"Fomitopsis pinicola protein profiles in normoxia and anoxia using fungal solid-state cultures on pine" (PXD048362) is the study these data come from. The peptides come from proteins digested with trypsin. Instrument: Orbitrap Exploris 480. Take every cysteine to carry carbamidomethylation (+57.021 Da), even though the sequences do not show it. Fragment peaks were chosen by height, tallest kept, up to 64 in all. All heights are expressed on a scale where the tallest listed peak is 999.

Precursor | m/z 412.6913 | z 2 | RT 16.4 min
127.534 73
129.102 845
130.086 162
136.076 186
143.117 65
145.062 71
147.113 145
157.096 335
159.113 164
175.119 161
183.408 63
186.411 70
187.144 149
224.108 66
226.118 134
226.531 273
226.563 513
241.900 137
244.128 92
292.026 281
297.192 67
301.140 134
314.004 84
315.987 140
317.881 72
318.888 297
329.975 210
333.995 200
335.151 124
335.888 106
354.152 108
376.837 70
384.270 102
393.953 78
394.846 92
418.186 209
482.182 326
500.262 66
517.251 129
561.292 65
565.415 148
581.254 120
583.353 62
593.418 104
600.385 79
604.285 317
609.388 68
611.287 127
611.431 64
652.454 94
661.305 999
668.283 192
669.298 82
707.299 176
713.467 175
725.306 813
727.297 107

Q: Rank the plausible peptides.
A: VGSVM[Oxidation]CR (high)

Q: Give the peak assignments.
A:
  129.102 a2
  157.096 b2
  175.119 y1
  226.118 b3-H2O
  244.128 b3
  335.151 y2
  354.152 y6-H2O++
  418.186 y3-CH4SO
  482.182 y3
  517.251 y4-CH4SO
  581.254 y4
  604.285 y5-CH4SO
  661.305 y6-CH4SO
  668.283 y5
  707.299 y6-H2O
  725.306 y6

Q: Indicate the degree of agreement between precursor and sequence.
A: The expected m/z is 412.6913, making the error 0.0 ppm.